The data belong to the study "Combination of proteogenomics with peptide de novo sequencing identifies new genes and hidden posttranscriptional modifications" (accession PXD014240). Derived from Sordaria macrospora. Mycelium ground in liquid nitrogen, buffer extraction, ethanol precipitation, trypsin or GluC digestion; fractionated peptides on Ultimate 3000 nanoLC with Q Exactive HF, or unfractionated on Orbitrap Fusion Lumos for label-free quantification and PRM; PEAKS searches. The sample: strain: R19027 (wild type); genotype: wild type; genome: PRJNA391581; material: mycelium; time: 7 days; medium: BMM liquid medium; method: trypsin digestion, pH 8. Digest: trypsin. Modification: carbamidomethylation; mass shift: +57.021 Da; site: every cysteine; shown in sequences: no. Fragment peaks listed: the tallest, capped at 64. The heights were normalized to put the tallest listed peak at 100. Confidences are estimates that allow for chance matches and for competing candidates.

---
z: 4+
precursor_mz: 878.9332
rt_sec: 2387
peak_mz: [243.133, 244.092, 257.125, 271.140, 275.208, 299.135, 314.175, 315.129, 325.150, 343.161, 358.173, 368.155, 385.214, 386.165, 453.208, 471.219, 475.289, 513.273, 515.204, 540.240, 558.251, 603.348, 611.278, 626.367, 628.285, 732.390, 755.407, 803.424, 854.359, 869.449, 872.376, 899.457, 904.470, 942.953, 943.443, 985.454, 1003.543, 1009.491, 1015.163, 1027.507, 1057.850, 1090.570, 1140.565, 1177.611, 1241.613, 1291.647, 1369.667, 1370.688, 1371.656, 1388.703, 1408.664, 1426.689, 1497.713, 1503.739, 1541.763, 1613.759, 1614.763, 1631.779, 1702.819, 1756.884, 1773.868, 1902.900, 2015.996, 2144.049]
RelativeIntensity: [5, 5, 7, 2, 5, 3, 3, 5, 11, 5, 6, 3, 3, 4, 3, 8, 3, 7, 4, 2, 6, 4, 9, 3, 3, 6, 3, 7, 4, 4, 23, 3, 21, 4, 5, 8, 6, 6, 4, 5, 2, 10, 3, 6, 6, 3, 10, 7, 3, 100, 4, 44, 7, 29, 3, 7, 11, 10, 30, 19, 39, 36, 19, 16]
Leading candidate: [+42.0106]-ATQQSANELKQQGAIEAAQDPNSSVTAEQAEKK (prob. 99%)
Modified residues: acetylation on the N-terminus
Calculated mass: 3511.7027 Da
Precursor error: +0.3 ppm
Matched intensity: 88%
Bond coverage: 25 of 32
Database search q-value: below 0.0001
Source protein: Tricalbin (SMACR_02980, A0A8S8ZX74)
Protein's organism: Sordaria macrospora
Order not shown by the fragments: A1-Q3, A6-E8, K10-Q11, A30-E31
Matched peaks: 1388.703 y13, 1426.689 b13, 1773.868 y17, 1902.900 y18, 1702.819 y16, 1503.739 y14, 872.376 b8, 904.470 y8, 2015.996 y19, 2144.049 y21, 325.150 b3-H2O, 1614.763 y15-NH3, 1090.570 y10, 1631.779 y15, 1369.667 b12, 611.278 b6-H2O, 985.454 b9, 471.219 b4, 1497.713 b14, 257.125 int QQ, 803.424 y7, 1613.759 y15-H2O, 1370.688 y13-H2O, 1241.613 b11, 1003.543 y9, 732.390 y6, 1177.611 y11, 358.173 int TQQ, 558.251 b5, 244.092 int NE, 315.129 int ANE, 243.133 int EL, 943.443 y18-NH3^2, 343.161 b3, 275.208 y2, 942.953 y18-H2O^2, 386.165 int AAQD, 603.348 y5, 854.359 b8-H2O, 1408.664 b13-H2O, 475.289 y4, 453.208 b4-H2O, 1291.647 y12, 299.135 int PNS, 1371.656 y13-NH3, 540.240 b5-H2O, 271.140 int AAQ